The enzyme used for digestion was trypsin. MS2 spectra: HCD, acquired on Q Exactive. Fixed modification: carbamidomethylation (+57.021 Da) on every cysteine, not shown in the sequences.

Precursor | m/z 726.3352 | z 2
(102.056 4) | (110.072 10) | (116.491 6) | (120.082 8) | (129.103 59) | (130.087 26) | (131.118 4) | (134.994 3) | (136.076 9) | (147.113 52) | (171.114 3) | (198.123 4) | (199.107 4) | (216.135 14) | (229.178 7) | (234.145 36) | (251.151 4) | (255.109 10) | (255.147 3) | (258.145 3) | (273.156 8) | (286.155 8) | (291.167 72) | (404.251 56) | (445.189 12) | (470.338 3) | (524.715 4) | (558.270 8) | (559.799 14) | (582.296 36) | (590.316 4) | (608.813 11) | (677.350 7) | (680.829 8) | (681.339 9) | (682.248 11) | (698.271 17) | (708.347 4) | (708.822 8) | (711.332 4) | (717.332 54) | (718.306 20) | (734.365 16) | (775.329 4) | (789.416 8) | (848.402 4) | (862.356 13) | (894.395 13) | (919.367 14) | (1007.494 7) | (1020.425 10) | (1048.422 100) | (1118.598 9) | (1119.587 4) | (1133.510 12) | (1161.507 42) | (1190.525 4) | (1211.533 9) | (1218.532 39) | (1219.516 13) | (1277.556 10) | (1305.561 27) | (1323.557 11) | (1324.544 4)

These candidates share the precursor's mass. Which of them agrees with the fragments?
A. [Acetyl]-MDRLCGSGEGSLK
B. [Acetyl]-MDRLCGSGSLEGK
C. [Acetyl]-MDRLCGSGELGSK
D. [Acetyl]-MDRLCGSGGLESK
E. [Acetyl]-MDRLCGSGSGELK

C

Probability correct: 0.99
Fragment matches:
| m/z | ion |
|---|---|
| 102.056 | immonium E |
| 129.103 | y1-H2O |
| 130.087 | y1-NH3 |
| 147.113 | y1 |
| 171.114 | int(LG) |
| 216.135 | y2-H2O |
| 234.145 | y2 |
| 258.145 | int(LGS) |
| 273.156 | y3-H2O |
| 291.167 | y3 |
| 404.251 | y4 |
| 445.189 | b3 |
| 524.715 | b9(2+) |
| 558.270 | b4 |
| 582.296 | y11(2+) |
| 590.316 | y6 |
| 677.350 | y7 |
| 717.332 | p-H2O(2+) |
| 718.306 | b5 |
| 734.365 | y8 |
| 775.329 | b6 |
| 862.356 | b7 |
| 894.395 | y9 |
| 919.367 | b8 |
| 1007.494 | y10 |
| 1020.425 | a9 |
| 1048.422 | b9 |
| 1133.510 | a10 |
| 1161.507 | b10 |
| 1190.525 | a11 |
| 1218.532 | b11 |
| 1305.561 | b12 |